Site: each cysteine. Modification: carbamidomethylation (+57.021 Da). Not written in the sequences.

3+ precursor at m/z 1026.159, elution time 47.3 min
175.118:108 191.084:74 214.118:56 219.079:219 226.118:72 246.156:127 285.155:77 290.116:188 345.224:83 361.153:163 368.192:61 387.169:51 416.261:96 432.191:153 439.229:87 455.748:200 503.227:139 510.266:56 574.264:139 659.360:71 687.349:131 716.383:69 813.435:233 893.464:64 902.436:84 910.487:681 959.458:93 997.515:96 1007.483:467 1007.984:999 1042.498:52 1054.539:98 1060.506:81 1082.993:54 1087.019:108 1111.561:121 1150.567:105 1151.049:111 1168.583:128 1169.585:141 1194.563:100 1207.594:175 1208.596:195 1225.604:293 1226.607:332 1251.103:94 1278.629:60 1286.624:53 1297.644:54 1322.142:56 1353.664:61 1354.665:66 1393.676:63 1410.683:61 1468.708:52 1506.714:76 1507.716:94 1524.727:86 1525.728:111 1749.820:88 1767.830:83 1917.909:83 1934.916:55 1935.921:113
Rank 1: MAAAAAALSGAGTPPAGGGAGGGGAGGGGSPPGGWAVAR picked at isotope +1 - 0.90
PTMs: none; Molecular formula: C129H203N43O43S; Share of listed intensity explained: 74%; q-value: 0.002; Protein match: Forkhead box protein K2 (FOXK2, Q01167); Species: Homo sapiens; Precursor neutral mass: 3075.455 Da (M+1 peak)
What each peak is:
y1: 175.118
y2: 246.156
y3: 345.224
y4: 416.261
y6: 659.360
y7: 716.383
y8: 813.435
y9: 910.487
y9++: 455.748
y10: 997.515
y11: 1054.539
y12: 1111.561
y13: 1168.583
y14: 1225.604
y16: 1353.664
y17: 1410.683
y19: 1524.727
y25: 1934.916
y9-NH3: 893.464
y13-H2O: 1150.567
y14-H2O: 1207.594
y15-H2O: 1278.629
y19-H2O: 1506.714
y26-H2O++: 1007.483
y26-NH3++: 1007.984
y28-NH3++: 1087.019
y30-NH3++: 1151.049
y31-NH3++: 1194.563
y32-NH3++: 1251.103
y33-NH3++: 1286.624
y34-NH3++: 1322.142
internal AAA: 214.118
internal PAG: 226.118
internal AAAA: 285.155
y13 isotope: 1169.585
y14-H2O isotope: 1208.596
y14 isotope: 1226.607
y16 isotope: 1354.665
y19-H2O isotope: 1507.716
y19 isotope: 1525.728
y25 isotope: 1935.921

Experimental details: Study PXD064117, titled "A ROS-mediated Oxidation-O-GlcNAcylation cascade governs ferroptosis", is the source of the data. Origin (species): Homo sapiens. Recorded for this sample: material: immunoprecipitated FOXK2 protein; extract: FOXK2 immunoprecipitation, S-Trap digest. Enzyme: trypsin. The measurements used Orbitrap Fusion Lumos as the mass spectrometer and HCD for fragmentation.